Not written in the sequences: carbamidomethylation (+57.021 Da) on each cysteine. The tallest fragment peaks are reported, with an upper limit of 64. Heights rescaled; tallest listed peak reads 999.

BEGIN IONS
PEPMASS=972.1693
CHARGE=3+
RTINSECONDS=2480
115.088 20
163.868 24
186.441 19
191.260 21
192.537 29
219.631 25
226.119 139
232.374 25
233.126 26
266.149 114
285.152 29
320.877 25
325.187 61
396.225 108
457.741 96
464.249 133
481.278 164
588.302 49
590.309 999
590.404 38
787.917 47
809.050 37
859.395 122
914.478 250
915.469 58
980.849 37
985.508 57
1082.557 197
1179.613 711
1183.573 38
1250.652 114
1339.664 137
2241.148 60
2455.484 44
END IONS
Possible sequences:
1. IGNPVPYNEGLGQPQVAPPAPAASPAASSR as its M+1 isotope (0.90)
Mods: none | Matched intensity: 84% | Bond coverage: 9 of 29 | Source protein: Replication protein A 70 kDa DNA-binding subunit (RPA1, P27694) | Neutral mass: 2913.486 Da (M+1 peak)
Peak assignments:
226.119 int QP
266.149 int APP
285.152 b3
325.187 int PQV
396.225 int LGQP
457.741 y10++
464.249 b5-NH3
481.278 b5
588.302 y6
590.309 y13++
787.917 y17++
914.478 y10
985.508 y11
1082.557 y12
1179.613 y13
1250.652 y14
1339.664 b13

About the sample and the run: This sample is of Homo sapiens origin. Enzyme used for proteolysis: trypsin. MS/MS fragmentation: HCD.